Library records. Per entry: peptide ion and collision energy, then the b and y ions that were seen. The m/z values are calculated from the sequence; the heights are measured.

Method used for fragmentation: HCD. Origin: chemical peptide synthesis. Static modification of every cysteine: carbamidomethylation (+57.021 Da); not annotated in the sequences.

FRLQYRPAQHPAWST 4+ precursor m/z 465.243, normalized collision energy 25
120.066 46 y1
207.098 5 y2
433.235 19 b10³⁺
465.586 100 b11³⁺
489.265 46 b12³⁺
551.292 20 b13³⁺
570.966 18 y14³⁺
580.302 41 b14³⁺
580.820 36 b9²⁺
649.349 88 b10²⁺
733.394 33 b12²⁺

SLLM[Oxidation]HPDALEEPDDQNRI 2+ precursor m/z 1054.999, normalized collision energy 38
201.123 62 b2
314.207 78 b3
402.246 7 y3
461.243 18 b4
530.305 96 y4
598.302 15 b5
645.331 70 y5
756.352 6 y13²⁺
857.411 75 y7
881.419 6 b8
986.454 28 y8
1115.496 20 y9
1228.580 13 y10
1299.618 53 y11
1414.645 15 y12
1511.697 100 y13
1648.756 6 y14

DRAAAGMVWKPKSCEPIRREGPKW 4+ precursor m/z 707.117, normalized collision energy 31
542.268 3 b6
569.828 7 y9²⁺
580.638 9 y14³⁺
592.306 2 b11²⁺
623.337 3 y15³⁺
656.353 9 b12²⁺
673.309 11 b7
685.352 8 b18³⁺
685.363 8 y16³⁺
772.377 21 b8
821.928 2 y13²⁺
828.431 2 y21³⁺
844.406 4 b15²⁺
852.111 3 y22³⁺
870.454 100 y14²⁺
934.502 14 y15²⁺
958.456 18 b9
1027.525 11 b18²⁺
1027.541 11 y16²⁺
1086.551 3 b10

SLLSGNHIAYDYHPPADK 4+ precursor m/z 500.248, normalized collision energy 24
147.113 5 y1
201.123 23 b2
264.145 1 y5²⁺
314.207 2 b3
332.674 2 y6²⁺
333.177 1 y3
401.239 1 b4
414.206 15 y7²⁺
430.230 1 y4
471.719 1 y8²⁺
476.230 1 y12³⁺
491.237 2 b13³⁺
514.244 1 y13³⁺
527.282 16 y5
528.777 2 b10²⁺
533.251 7 y14³⁺
553.251 1 y9²⁺
562.262 42 y15³⁺
588.770 5 y10²⁺
599.957 100 y16³⁺
637.651 2 y17³⁺
645.312 3 y11²⁺
664.341 1 y6
713.841 2 y12²⁺
799.373 2 y14²⁺
842.889 3 y15²⁺
1056.547 1 b10

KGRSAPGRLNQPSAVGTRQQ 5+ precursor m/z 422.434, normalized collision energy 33
147.076 17 y1
250.651 2 b5²⁺
266.646 1 y4²⁺
275.135 2 y2
295.156 3 y5²⁺
299.177 2 b6²⁺
342.225 1 b3
344.690 3 y6²⁺
346.537 13 b10³⁺
389.223 71 b11³⁺
405.738 2 b8²⁺
421.574 2 b12³⁺
431.236 12 y3
450.585 12 b13³⁺
474.264 2 b14³⁺
500.294 1 b5
519.302 33 b10²⁺
532.284 15 y4
583.331 98 b11²⁺
589.305 100 y5
649.844 1 y12²⁺
675.373 15 b13²⁺
688.374 9 y6
710.892 12 b14²⁺
759.411 3 y7

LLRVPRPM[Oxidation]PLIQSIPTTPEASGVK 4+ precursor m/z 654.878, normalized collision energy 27
147.113 2 y1
227.175 1 b2
303.203 1 y3
327.201 1 b8³⁺
344.187 8 y7²⁺
390.235 2 y4
394.711 2 y8²⁺
397.246 4 b10³⁺
434.941 3 b11³⁺
461.272 3 y5
477.627 7 b12³⁺
490.297 2 b8²⁺
493.761 91 y10²⁺
506.638 11 b13³⁺
550.303 2 y11²⁺
590.314 2 y6
595.366 15 b10²⁺
651.908 49 b11²⁺
687.367 33 y7
715.937 28 b12²⁺
759.453 98 b13²⁺
788.415 14 y8
815.995 89 b14²⁺
889.463 11 y9
965.569 1 b17²⁺
986.515 100 y10
1099.599 1 y11
1186.631 1 y12